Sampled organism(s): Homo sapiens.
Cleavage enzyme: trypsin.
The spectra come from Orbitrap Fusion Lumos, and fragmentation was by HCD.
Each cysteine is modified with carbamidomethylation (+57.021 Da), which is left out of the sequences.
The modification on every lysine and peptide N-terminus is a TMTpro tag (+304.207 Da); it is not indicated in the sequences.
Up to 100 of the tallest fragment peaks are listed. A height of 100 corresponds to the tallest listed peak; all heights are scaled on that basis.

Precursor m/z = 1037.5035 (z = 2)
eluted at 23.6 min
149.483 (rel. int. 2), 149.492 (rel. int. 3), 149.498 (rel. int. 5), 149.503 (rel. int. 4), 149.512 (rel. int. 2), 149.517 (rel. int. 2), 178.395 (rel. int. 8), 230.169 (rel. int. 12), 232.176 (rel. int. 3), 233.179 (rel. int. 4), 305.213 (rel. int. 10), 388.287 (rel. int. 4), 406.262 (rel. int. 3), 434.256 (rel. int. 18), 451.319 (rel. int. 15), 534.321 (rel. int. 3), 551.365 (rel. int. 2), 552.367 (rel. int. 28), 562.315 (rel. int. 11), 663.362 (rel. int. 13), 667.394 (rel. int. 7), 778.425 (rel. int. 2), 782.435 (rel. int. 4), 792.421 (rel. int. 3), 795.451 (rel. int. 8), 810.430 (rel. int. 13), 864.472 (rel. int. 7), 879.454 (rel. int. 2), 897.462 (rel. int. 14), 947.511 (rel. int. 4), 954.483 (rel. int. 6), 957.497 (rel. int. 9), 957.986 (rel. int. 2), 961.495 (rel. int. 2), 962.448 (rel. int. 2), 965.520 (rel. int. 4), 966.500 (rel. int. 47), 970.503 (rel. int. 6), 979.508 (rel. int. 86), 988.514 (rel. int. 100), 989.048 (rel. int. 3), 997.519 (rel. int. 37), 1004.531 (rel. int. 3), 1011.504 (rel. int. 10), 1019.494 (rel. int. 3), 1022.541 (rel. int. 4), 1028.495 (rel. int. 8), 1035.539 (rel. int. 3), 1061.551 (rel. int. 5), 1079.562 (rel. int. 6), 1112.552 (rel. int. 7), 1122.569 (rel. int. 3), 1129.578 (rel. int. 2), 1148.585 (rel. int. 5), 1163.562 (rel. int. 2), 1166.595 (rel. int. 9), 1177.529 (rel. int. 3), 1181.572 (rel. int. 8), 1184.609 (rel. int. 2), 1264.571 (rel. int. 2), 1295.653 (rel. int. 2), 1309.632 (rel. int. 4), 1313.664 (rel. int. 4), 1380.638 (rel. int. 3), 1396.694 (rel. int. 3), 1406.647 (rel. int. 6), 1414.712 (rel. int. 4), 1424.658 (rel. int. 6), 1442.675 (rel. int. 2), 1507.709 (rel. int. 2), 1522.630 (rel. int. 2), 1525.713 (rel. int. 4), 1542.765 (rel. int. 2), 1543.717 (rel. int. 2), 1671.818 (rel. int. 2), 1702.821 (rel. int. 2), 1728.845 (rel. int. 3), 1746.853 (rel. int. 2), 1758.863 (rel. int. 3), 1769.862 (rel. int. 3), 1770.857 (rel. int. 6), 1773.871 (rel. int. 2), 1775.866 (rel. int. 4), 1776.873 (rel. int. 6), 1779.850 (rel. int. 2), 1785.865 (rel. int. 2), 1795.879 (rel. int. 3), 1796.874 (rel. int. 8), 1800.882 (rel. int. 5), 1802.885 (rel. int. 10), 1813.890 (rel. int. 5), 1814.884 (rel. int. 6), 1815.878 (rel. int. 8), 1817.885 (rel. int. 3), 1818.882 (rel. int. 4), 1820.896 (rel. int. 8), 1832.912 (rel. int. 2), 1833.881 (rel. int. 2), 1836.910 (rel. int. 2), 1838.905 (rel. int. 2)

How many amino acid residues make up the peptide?
Number of residues: 13.

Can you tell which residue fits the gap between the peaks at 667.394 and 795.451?
It works out to 128.057, which fits glutamine (Q) (residue mass 128.059).

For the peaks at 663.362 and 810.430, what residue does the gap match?
It works out to 147.068, which fits phenylalanine (F) (residue mass 147.068).

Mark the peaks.
988.514 precursor-H3PO4 2+, 552.367 y2, 434.256 b1, 451.319 y1, 897.462 b5, 810.430 b4, 663.362 b3, 562.315 b2, 305.213 whole tag, 1011.504 b7, 1166.595 y9-H3PO4, 1028.495 precursor-H2O 2+, 1181.572 b9-H3PO4, 795.451 y4, 864.472 y5-H3PO4, 667.394 y3, 1112.552 b8, 954.483 b6, 1079.562 y8-H3PO4, 1424.658 b11-H3PO4, 1414.712 y11-H3PO4, 965.520 y6-H3PO4, 1313.664 y10-H3PO4, 782.435 a4, 1022.541 y7-H3PO4, 1525.713 b12-H3PO4, 1309.632 b10-H3PO4, 792.421 b4-H2O, 534.321 a2, 1177.529 y8, 406.262 a1, 962.448 y5, 879.454 b5-H2O, 778.425 y4-NH3, 1522.630 b11, 1264.571 y9, 1542.765 y12-H3PO4

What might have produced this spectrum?
1. EQTFSGGTS(+79.97)QDTK - 0.99

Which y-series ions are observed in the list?
y1, y2, y3, y4, y5, y8 and y9.

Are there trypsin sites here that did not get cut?
Zero missed sites.

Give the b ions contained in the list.
b1, b2, b3, b4, b5, b6, b7, b8 and b11.